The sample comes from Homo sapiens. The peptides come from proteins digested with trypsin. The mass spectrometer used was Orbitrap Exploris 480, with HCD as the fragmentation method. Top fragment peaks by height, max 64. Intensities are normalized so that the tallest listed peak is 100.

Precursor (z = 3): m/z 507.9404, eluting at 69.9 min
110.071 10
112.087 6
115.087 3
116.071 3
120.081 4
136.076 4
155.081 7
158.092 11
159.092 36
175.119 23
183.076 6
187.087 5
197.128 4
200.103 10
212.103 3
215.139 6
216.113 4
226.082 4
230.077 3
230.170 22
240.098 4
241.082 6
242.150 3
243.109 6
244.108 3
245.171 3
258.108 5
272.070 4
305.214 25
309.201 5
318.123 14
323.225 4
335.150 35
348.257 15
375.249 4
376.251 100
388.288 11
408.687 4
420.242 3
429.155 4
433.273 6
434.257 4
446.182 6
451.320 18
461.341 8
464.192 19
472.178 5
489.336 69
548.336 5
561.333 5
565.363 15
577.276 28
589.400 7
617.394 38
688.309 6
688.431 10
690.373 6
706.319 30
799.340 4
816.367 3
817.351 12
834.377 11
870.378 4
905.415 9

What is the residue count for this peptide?
Peptide length = 10 residues.

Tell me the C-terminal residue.
Arginine [R].

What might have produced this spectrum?
1. (+304.21)-ALQAQEIEC(+57.02)R | very high

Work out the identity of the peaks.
{"imm R-NH3": 112.09, "y_1-NH3": 158.09, "y_1": 175.12, "internal QA": 200.10, "internal QE-H2O": 240.10, "internal LQ": 242.15, "internal QE": 258.11, "intact tag": 305.21, "y_2-NH3": 318.12, "y_2": 335.15, "a_1": 348.26, "b_1": 376.25, "y_6-H2O 2+": 408.69, "y_3-H2O": 446.18, "a_2": 461.34, "y_3": 464.19, "b_2": 489.34, "y_4": 577.28, "a_3": 589.40, "b_3": 617.39, "y_5-H2O": 688.31, "b_4": 688.43, "y_5": 706.32, "y_6-H2O": 816.37, "y_6-NH3": 817.35, "y_6": 834.38, "y_7": 905.42}

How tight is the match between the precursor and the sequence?
The calculated m/z comes out at 507.9387, for an error of +3.4 ppm.

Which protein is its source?
Procollagen galactosyltransferase 1 (COLGALT1, Q8NBJ5), residues 361 to 370.